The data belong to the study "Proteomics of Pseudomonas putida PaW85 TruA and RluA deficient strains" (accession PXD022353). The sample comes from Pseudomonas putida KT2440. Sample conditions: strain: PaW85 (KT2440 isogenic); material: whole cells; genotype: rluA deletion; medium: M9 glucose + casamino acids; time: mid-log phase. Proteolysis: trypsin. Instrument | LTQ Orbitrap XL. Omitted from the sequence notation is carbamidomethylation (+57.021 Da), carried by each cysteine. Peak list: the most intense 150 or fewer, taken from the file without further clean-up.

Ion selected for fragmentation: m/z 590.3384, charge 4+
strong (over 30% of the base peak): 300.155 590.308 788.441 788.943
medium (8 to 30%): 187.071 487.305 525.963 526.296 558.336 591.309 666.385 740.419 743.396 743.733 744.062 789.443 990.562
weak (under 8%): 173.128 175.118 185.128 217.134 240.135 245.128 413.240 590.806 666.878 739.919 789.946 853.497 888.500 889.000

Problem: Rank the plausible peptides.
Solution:
1. DALLAVSIPFIEVHLSNVHKR	confident

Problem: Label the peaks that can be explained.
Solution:
* 175.12 = y1
* 185.13 = AL internal
* 187.07 = b2
* 217.13 = PF-CO internal
* 245.13 = PF internal
* 300.16 = b3
* 413.24 = b4
* 525.96 = y13^3+
* 526.30 = y13^3+ iso1
* 666.39 = y11^2+
* 739.92 = y12^2+
* 740.42 = y6
* 788.44 = y13^2+
* 788.94 = y13^2+ iso1
* 789.44 = y13^2+ iso2
* 789.95 = y13^2+ iso3
* 853.50 = y7
* 888.50 = y15^2+
* 889.00 = y15^2+ iso1
* 990.56 = y8

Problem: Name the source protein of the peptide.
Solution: 3-dehydroquinate dehydratase 1 (aroQ1, Q88QD4), residues 88 to 108.

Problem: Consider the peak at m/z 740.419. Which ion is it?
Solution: m/z 740.419 is identified as y6, representing the last 6 residues (SNVHKR), charge 1+.